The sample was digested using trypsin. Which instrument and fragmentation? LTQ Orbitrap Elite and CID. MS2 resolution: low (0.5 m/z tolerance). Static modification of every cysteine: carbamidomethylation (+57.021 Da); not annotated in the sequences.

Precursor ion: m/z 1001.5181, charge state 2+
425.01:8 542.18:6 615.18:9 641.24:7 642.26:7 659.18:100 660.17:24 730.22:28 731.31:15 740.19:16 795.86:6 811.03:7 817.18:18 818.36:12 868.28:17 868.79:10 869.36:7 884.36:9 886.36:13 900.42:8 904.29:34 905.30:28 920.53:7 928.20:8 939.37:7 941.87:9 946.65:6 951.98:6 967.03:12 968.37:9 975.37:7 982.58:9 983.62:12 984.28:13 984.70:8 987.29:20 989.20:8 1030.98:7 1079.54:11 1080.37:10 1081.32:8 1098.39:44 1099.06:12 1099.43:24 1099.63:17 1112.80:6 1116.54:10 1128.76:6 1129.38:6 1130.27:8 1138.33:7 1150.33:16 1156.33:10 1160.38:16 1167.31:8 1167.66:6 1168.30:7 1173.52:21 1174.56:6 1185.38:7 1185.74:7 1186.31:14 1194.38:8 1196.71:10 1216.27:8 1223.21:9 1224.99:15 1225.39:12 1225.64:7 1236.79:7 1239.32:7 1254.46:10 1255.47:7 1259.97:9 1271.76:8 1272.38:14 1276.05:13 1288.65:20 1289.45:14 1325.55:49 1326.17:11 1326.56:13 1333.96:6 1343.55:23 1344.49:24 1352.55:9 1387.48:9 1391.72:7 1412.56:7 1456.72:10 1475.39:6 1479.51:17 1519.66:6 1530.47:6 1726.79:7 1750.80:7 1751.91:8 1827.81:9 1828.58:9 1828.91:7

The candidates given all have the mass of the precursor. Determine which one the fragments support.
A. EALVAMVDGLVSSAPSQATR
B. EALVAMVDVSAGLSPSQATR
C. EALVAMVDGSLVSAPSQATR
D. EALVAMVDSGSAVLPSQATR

EALVAMVDGLVSSAPSQATR, choice A.

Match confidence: 0.99
Assigned peaks: {"b6": 615.18, "y6-H2O": 641.24, "y6": 659.18, "y6 isotope": 660.17, "y7": 730.22, "y7 isotope": 731.31, "y8": 817.18, "y8 isotope": 818.36, "b9-H2O": 868.28, "b9": 886.36, "y9": 904.29, "b11": 1098.39, "y11": 1116.54, "y12": 1173.52, "y12 isotope": 1174.56, "b12": 1185.38, "b13-H2O": 1254.46, "b13-H2O isotope": 1255.47, "b13": 1272.38, "b14-H2O": 1325.55, "b14": 1343.55, "y14": 1387.48, "a15": 1412.56, "b18": 1726.79, "b19": 1827.81}